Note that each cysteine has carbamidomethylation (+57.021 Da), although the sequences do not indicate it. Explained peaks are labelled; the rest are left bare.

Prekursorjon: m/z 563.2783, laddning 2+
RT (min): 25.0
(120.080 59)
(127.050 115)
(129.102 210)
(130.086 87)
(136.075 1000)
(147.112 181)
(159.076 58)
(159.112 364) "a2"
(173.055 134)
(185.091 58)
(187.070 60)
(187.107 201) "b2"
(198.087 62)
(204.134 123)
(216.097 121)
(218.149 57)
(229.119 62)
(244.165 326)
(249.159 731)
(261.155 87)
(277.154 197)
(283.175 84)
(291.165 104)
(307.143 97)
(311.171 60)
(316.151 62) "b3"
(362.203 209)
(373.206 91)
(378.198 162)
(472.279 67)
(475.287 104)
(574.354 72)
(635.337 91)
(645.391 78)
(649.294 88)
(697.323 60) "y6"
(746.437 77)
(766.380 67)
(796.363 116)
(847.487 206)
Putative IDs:
1) SVELDLNQAH	possible
Measured neutral mass: 1124.542 Da

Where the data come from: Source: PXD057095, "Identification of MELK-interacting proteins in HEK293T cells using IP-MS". Species sampled: Homo sapiens. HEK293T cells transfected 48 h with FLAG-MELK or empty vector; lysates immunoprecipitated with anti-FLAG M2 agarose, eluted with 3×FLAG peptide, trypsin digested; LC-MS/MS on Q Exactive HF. Recorded for this sample: strain: HEK293T; material: cell lysate; extract: anti-FLAG immunoprecipitate, 3×FLAG peptide eluate; time: 48 h after transfection. Peptides were generated by digestion with trypsin. Instrument: Q Exactive HF; fragmentation: HCD.